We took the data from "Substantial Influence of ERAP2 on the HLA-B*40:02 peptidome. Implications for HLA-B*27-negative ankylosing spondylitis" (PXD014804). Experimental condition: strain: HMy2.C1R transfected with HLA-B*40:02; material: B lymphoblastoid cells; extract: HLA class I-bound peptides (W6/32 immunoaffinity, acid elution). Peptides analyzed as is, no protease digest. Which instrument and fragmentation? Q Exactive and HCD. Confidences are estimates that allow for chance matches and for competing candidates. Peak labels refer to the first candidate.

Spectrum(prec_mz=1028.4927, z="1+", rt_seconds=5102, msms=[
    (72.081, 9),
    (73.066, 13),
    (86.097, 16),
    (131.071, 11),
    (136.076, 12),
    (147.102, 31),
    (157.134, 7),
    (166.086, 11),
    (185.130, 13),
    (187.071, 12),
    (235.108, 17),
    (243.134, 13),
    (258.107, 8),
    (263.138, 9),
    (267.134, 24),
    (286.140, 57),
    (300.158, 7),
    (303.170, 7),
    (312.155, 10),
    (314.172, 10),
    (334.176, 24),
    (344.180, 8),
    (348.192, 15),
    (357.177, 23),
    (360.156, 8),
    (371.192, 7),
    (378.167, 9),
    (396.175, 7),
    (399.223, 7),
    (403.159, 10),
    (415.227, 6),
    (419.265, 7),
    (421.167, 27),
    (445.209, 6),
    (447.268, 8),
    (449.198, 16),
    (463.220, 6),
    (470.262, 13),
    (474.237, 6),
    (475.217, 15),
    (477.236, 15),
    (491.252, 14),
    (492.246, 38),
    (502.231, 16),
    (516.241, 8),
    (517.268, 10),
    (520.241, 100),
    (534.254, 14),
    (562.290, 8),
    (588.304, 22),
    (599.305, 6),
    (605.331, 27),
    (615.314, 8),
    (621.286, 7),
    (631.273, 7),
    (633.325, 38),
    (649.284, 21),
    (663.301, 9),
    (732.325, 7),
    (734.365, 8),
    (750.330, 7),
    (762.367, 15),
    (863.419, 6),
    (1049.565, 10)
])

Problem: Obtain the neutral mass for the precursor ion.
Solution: 1027.485 Da, calculated as (m/z − 1.00728) × 1.

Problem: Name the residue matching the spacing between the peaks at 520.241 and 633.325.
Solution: Here the gap is 113.084, a match for leucine or isoleucine (L/I) with its residue mass of 113.084.

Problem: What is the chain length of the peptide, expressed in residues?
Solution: Number of residues: 9.

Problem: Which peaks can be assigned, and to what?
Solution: 166.086 [y1] | 267.134 [y2] | 396.175 [y3] | 187.071 [b2] | 286.140 [b3] | 520.241 [b5] | 633.325 [b6] | 762.367 [b7] | 863.419 [b8] | 378.167 [y3-18] | 491.252 [y4-18] | 562.290 [y5-18] | 502.231 [b5-18] | 615.314 [b6-18] | 492.246 [a5] | 605.331 [a6] | 314.172 [internal-AIE] | 334.176 [internal-VYA] | 344.180 [internal-IET] | 348.192 [internal-YAI] | 463.220 [internal-EVYA] | 477.236 [internal-YAIE] | 72.081 [imm. V] | 86.097 [imm. L/I] | 136.076 [imm. Y]

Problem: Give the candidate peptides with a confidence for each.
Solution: GEVYAIETF (99%)

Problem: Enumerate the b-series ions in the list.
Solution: b2, b3, b5, b6, b7 and b8.